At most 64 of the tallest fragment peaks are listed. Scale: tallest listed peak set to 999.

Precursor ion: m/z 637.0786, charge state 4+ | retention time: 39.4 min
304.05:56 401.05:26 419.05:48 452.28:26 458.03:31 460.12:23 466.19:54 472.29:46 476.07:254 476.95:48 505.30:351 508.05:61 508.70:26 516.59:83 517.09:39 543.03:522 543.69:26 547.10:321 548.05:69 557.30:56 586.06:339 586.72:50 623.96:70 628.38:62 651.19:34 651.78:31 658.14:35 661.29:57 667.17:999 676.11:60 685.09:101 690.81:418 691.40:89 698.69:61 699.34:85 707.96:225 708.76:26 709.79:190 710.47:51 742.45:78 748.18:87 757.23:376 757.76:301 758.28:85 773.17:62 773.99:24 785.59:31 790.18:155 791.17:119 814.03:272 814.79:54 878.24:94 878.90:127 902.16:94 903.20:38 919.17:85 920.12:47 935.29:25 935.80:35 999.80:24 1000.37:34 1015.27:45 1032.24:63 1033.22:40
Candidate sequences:
#1 GVKIEFDEDDGPITVADAWRALK (85%)
PTMs: none; Theoretical neutral mass: 2544.2860 Da; Intensity explained: 13%; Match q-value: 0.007; From protein: E3 ubiquitin-protein ligase RNF19B (RNF19B, Q6ZMZ0); Position in protein: 455-477; Organism: Homo sapiens; Neutral mass: 2544.285 Da
Peaks accounted for:
304.05 56 ?
401.05 26 ?
419.05 48 ?
452.28 26 ?
458.03 31 ?
460.12 23 ?
466.19 54 ?
472.29 46 ?
476.07 254 ?
476.95 48 ?
505.30 351 y14(3+)
508.05 61 ?
508.70 26 ?
516.59 83 ?
517.09 39 ?
543.03 522 ?
543.69 26 ?
547.10 321 ?
548.05 69 ?
557.30 56 ?
586.06 339 ?
586.72 50 ?
623.96 70 ?
628.38 62 ?
651.19 34 ?
651.78 31 b12(2+)
658.14 35 ?
661.29 57 ?
667.17 999 ?
676.11 60 ?
685.09 101 ?
690.81 418 ?
691.40 89 ?
698.69 61 ?
699.34 85 y13(2+) or b13-H2O(2+)
707.96 225 ?
708.76 26 ?
709.79 190 ?
710.47 51 ?
742.45 78 ?
748.18 87 ?
757.23 376 y14(2+)
757.76 301 ?
758.28 85 ?
773.17 62 ?
773.99 24 ?
785.59 31 ?
790.18 155 ?
791.17 119 ?
814.03 272 ?
814.79 54 ?
878.24 94 ?
878.90 127 y16(2+)
902.16 94 ?
903.20 38 ?
919.17 85 ?
920.12 47 ?
935.29 25 ?
935.80 35 ?
999.80 24 ?
1000.37 34 ?
1015.27 45 ?
1032.24 63 ?
1033.22 40 ?

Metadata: Origin (species): Homo sapiens. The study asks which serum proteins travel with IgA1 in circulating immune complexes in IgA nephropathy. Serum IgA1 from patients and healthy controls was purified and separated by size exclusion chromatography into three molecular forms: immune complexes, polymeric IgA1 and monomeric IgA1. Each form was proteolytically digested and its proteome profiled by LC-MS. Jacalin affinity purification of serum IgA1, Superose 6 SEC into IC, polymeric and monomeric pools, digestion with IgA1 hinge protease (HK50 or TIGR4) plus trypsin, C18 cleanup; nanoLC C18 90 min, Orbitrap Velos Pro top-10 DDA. Digestion protease: trypsin. Mass spectrometer: LTQ Orbitrap Velos. The fragment scans are low resolution (about ±0.5 m/z).